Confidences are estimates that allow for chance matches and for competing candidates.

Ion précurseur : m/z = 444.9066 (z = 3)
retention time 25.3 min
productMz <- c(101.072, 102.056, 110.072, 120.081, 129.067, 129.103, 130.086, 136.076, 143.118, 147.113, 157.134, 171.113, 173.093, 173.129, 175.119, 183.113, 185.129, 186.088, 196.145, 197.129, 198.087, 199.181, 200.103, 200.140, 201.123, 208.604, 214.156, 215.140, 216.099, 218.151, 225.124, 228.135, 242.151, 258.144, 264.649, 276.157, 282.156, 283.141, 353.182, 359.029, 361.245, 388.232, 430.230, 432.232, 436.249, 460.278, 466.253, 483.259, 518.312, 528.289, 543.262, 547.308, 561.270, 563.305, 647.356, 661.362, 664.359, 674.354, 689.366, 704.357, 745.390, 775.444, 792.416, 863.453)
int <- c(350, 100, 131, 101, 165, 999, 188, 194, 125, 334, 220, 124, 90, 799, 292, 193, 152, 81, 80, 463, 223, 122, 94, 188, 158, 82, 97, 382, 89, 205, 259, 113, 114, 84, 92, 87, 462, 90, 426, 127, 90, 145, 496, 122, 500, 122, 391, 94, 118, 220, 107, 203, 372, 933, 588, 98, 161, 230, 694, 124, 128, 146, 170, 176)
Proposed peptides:
1. ELQVAGATPPH(+57.02)R (75%)
2. none of these (25%)
Measured neutral mass: 1331.698 Da
Ions assigned: 101.072: immonium Q, 102.056: a1, 110.072: immonium H, 175.119: y1, 200.103: internal AGA, 215.140: a2, 225.124: b2-H2O, 228.135: internal VAG, 282.156: y4²⁺, 353.182: b3-H2O, 432.232: y8²⁺, 466.253: y3, 563.305: y4, 664.359: y5, 792.416: y7, 863.453: y8

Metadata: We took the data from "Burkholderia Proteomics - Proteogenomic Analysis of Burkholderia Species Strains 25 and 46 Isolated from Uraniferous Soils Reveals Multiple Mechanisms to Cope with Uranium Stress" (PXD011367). Material from Burkholderia sp. H5.7(2011) was analysed. Conditions of this sample: strain: SRS-46; genome: SAMN08567954; material: cells; treatment: uranyl nitrate; dose: 1000 µM uranium; time: 1 day; medium: 4 M medium with 0.04% yeast extract. Protein digestion was performed with trypsin. MS/MS acquired on Q Exactive.